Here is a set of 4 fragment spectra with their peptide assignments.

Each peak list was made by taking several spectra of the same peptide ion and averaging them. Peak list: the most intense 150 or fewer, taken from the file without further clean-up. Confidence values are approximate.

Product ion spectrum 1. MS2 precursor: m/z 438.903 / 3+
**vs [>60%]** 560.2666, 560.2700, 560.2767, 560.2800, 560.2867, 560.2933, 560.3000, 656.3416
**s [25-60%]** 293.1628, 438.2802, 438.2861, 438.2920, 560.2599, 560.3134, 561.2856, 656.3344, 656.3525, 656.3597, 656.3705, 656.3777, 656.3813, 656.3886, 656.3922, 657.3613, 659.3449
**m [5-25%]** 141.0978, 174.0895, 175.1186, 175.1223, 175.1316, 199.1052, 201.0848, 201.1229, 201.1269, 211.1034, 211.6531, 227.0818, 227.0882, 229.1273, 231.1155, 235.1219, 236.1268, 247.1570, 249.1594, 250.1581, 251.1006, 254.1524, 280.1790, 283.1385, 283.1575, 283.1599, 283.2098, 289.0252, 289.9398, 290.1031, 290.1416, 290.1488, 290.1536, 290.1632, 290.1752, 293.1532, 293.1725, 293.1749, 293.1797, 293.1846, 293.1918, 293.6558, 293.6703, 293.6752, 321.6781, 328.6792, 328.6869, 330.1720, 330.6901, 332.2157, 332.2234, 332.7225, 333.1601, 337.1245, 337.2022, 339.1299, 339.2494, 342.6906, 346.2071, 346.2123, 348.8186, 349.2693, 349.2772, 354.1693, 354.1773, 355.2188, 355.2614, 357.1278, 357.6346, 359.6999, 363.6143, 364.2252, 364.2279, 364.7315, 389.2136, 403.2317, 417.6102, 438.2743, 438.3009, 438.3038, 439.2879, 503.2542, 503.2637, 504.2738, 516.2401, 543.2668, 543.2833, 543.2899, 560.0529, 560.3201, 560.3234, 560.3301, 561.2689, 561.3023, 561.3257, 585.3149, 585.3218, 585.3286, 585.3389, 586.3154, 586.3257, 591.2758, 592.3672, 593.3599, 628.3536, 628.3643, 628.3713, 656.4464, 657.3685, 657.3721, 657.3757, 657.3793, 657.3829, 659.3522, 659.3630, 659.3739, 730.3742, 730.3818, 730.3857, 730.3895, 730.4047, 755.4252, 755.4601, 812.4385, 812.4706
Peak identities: y1 175.1186; y2 290.1488; y3 389.2136; y4 503.2542; y5 560.2800; y6 659.3449; y6²⁺ 330.1720; y7 730.3857; b5 585.3149; b5²⁺ 293.1628; b6 656.3525; b6²⁺ 328.6792; b7 755.4252; b8 812.4385; b3-H2O²⁺ 175.1223; b10-H2O²⁺ 504.2738; a3 339.2494; a6 628.3536
Best candidate: RPIAM(+15.99)AVGNVDR, probability 0.99

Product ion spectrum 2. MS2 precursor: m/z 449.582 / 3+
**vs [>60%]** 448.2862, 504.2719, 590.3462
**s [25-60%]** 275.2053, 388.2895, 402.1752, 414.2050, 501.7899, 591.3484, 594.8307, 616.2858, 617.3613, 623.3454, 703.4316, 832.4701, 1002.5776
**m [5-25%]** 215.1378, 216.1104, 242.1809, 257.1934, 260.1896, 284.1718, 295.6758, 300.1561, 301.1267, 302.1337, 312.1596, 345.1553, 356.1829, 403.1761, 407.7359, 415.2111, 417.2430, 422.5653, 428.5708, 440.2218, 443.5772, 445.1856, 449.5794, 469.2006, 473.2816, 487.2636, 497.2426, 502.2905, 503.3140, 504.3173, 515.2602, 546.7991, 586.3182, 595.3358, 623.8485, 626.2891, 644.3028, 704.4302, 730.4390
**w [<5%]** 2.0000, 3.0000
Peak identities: y2 275.2053; y3 388.2895; y4 503.3140; y5 590.3462; y5²⁺ 295.6758; y6 703.4316; y7 832.4701; y8²⁺ 473.2816; y9 1002.5776; y9²⁺ 501.7899; y10²⁺ 594.8307; y11²⁺ 623.3454; b3 345.1553; b4 402.1752; b5 515.2602; b6 644.3028; y2-H2O 257.1934; y7-H2O²⁺ 407.7359; y10-NH3²⁺ 586.3182; b5-H2O 497.2426; b6-H2O 626.2891; a5 487.2636; parent-H2O³⁺ 443.5772; parent³⁺ 449.5794; LK internal 242.1809; GLE internal 300.1561; GWG internal 301.1267; GWGL internal 414.2050; EISD internal 445.1856; GWG internal iso1 302.1337; b4 iso1 403.1761; GWGL internal iso1 415.2111; y9²⁺ iso1 502.2905; y4 iso1 504.3173; y5 iso1 591.3484; y10²⁺ iso1 595.3358; y11²⁺ iso1 623.8485; y6 iso1 704.4302
Best candidate: TGWGLEISDLKK, probability 0.99

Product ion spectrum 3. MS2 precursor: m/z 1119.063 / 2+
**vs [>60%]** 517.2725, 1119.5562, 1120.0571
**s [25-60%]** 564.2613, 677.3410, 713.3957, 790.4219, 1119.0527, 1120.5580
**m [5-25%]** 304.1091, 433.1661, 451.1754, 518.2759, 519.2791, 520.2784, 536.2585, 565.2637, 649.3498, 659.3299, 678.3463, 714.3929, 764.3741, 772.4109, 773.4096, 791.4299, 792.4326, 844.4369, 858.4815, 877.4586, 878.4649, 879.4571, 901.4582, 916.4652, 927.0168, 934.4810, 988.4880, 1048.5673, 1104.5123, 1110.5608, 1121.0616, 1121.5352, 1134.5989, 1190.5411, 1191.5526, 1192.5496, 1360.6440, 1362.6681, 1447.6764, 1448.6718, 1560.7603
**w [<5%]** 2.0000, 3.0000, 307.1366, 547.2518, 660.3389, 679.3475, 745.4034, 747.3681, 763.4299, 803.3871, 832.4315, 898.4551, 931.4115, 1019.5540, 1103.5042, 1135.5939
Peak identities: y2 307.1366; y4 517.2725; y6 713.3957; y7 844.4369; y8 901.4582; y9 988.4880; y10 1103.5042; y11 1190.5411; y13 1360.6440; y14 1447.6764; y15 1560.7603; b3 304.1091; b4 451.1754; b5 564.2613; b6 677.3410; b7 790.4219; b8 877.4586; b9 934.4810; b11 1134.5989; b4-H2O 433.1661; b6-H2O 659.3299; b7-H2O 772.4109; b9-H2O 916.4652; a5 536.2585; a6 649.3498; parent-NH3²⁺ 1110.5608; parent²⁺ 1119.0527; y4 iso1 518.2759; y4 iso2 519.2791; y4 iso3 520.2784; b5 iso1 565.2637; b6-H2O iso1 660.3389; b6 iso1 678.3463; b6 iso2 679.3475; y6 iso1 714.3929; b7-H2O iso1 773.4096; b7 iso1 791.4299; b7 iso2 792.4326; b8 iso1 878.4649; b8 iso2 879.4571; parent²⁺ iso1 1119.5562; parent²⁺ iso2 1120.0571; parent²⁺ iso3 1120.5580; b11 iso1 1135.5939; y11 iso1 1191.5526; y11 iso2 1192.5496; y14 iso1 1448.6718
Best candidate: SDTFLLISGISDSGMPVPIC(+57.02)K, probability 0.99

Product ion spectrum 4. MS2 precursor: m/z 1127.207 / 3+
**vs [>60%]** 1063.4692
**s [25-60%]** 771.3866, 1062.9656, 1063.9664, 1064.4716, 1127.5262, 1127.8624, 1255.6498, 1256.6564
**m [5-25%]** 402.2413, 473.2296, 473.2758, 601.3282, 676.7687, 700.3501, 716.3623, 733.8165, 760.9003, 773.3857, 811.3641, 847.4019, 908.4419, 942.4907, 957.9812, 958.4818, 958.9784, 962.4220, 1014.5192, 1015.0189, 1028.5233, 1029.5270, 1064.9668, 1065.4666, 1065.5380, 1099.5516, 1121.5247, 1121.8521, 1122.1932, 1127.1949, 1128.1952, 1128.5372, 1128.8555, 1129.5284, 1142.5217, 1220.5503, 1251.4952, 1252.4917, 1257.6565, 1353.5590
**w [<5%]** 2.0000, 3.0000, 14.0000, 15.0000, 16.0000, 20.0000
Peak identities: y3 402.2413; y4 473.2758; y5 601.3282; y6 716.3623; y7 847.4019; y8 962.4220; y10 1251.4952; y11²⁺ 676.7687; y14²⁺ 811.3641; y18²⁺ 1062.9656; b6 473.2296; b8 700.3501; b9 771.3866; b12 1028.5233; b13 1099.5516; b15 1255.6498; parent-NH3³⁺ 1121.5247; parent³⁺ 1127.1949; b12 iso1 1029.5270; y18²⁺ iso1 1063.4692; y18²⁺ iso2 1063.9664; y18²⁺ iso3 1064.4716; parent-NH3³⁺ iso1 1121.8521; parent-NH3³⁺ iso2 1122.1932; parent³⁺ iso1 1127.5262; parent³⁺ iso2 1127.8624; parent³⁺ iso3 1128.1952; y10 iso1 1252.4917; b15 iso1 1256.6564; b15 iso2 1257.6565
Best candidate: SAASGVLNAGLSAGVPC(+57.02)VFGVLTC(+57.02)EDMDQALNR, probability 0.90

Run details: The biological material was derived from Zea mays. Tandem mass spectra were obtained by CID.